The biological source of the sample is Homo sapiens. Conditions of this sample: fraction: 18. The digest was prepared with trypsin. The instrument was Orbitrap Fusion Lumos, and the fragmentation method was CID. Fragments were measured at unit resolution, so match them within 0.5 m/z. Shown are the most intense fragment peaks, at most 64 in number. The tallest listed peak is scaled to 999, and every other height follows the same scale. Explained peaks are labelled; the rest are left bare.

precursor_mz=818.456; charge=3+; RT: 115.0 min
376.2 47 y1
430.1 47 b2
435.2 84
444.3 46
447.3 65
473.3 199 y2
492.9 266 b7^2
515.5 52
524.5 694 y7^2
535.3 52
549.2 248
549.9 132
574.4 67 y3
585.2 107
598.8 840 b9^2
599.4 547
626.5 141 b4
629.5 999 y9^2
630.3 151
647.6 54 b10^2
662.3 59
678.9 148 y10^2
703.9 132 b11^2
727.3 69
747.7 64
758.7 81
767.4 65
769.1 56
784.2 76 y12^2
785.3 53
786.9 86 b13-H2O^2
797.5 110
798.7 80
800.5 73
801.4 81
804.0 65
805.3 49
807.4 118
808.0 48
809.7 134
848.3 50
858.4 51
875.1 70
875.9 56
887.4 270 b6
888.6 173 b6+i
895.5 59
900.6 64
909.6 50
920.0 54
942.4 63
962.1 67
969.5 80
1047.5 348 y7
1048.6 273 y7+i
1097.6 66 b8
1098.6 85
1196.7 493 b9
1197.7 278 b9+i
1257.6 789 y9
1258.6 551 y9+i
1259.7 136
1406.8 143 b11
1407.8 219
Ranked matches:
1. (+229.16)-SLPVTC(+57.02)PLVPIPSC(+57.02)ETPK(+229.16) (very high)
Share of listed intensity explained: 65% | Bond coverage: 11 of 17 | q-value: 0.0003 | Species: Homo sapiens | Measured neutral mass: 2452.346 Da